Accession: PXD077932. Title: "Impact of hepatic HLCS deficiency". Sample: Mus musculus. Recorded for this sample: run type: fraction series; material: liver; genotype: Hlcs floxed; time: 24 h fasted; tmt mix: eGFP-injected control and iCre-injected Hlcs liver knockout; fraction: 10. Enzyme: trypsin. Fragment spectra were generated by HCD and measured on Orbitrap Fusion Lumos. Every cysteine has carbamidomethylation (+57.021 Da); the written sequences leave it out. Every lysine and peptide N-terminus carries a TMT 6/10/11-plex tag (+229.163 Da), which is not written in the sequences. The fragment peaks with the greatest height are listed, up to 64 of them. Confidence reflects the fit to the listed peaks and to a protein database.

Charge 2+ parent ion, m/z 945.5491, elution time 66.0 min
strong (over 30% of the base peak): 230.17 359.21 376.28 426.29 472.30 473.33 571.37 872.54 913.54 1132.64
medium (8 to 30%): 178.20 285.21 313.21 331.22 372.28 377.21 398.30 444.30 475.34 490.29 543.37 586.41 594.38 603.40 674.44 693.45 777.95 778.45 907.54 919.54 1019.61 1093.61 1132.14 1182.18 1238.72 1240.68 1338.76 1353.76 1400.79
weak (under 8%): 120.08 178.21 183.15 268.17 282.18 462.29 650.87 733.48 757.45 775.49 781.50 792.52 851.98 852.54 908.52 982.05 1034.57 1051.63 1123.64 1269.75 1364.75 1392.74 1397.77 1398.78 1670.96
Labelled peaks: 376.28 y(1), 473.33 y(2), 586.41 y(3), 733.48 y(4), 919.54 y(6), 1034.57 y(7), 1400.79 y(11), 377.21 b(1), 490.29 b(2), 757.45 b(5), 426.29 b(2)-CH4SO, 594.38 b(4)-CH4SO, 693.45 b(5)-CH4SO, 792.52 b(6)-CH4SO, 907.54 b(7)-CH4SO, 1093.61 b(9)-CH4SO, 1240.68 b(10)-CH4SO, 1353.76 b(11)-CH4SO, 462.29 a(2), 913.54 prec-CH4SO^2+, 268.17 int(PAV), 282.18 int(IPA), 120.08 imm(F), 230.17 intact tag
Rank 1: M[Oxidation]IPAVVDGEFLPK
Estimated confidence: high, 99%
Mods: oxidation on M1
Chemical formula: C82[13C]8H146N16[15N]2O23S
Calculated mass: 1889.0738 Da
Precursor mass error: +5.2 ppm
Matched intensity: 44%
Cleavages seen: 9 of 12
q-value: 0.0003
Protein match: Pyrethroid hydrolase Ces2a (Ces2a, Q8QZR3)
Protein positions: 308-320
Neutral mass: 1889.084 Da
Residues whose order the peaks leave open: P3-V5, G8-E9